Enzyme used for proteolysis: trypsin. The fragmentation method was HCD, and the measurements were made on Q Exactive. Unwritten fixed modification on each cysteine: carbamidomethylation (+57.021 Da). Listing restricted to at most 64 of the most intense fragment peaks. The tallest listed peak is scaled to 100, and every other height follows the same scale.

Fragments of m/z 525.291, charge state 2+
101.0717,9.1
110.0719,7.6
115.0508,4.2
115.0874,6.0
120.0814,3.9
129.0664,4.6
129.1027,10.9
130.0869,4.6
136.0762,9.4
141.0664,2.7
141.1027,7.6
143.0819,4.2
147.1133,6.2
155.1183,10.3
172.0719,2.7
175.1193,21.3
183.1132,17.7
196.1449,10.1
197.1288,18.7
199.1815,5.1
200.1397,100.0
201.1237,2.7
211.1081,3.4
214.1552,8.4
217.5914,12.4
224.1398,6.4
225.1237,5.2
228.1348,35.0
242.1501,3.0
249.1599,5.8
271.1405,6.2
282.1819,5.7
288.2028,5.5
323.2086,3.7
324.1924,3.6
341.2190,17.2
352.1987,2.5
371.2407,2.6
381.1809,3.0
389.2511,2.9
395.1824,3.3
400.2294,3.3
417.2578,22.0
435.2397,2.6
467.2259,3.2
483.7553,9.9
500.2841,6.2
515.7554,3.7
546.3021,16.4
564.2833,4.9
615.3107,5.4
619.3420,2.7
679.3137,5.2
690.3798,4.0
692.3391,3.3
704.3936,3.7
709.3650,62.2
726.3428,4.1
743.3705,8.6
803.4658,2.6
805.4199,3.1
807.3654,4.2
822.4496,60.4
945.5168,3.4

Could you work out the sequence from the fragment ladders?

At charge 2+, a precursor m/z of 525.291 gives a neutral mass of 1048.567 Da.

Reading from the C-terminal end, the y series starts at water plus a proton (19.018):
y1 175.1193: +156.1015 = R
y? 417.2578: +242.1385 = a mass that would fit E + L/I, or K + N
y? 546.3021: +129.0443 = E
y? 709.3650: +163.0629 = Y
y? 822.4496: +113.0846 = L/I
Taking the last y ion from MH+ leaves 227.13 = a mass that would fit A + R, or L/I + N, or Q + V

b series, read from the N-terminus, starting from a proton (1.007):
b2 228.1348: +227.1275 = a mass that would fit A + R, or L/I + N, or Q + V
b3 341.2190: +113.0842 = L/I

From these steps alone: (227.1275 Da)LYE(242.1385 Da)R. Read L as L or I.

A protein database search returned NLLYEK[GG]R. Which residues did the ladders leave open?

NL weighs 227.127, for the gap of 227.1275.
K[GG] weighs 242.138, for the gap of 242.1385.
Its calculated mass is 1048.567 Da, and the precursor gives 1048.567.

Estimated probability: 99%
Matched peaks:
136.0762: imm(Y)
175.1193: y1
200.1397: a2
211.1081: b2-NH3
228.1348: b2
323.2086: b3-H2O
324.1924: b3-NH3
341.2190: b3
400.2294: y2-NH3
417.2578: y2
546.3021: y3
615.3107: b5-H2O
692.3391: y4-NH3
709.3650: y4
805.4199: y5-NH3
822.4496: y5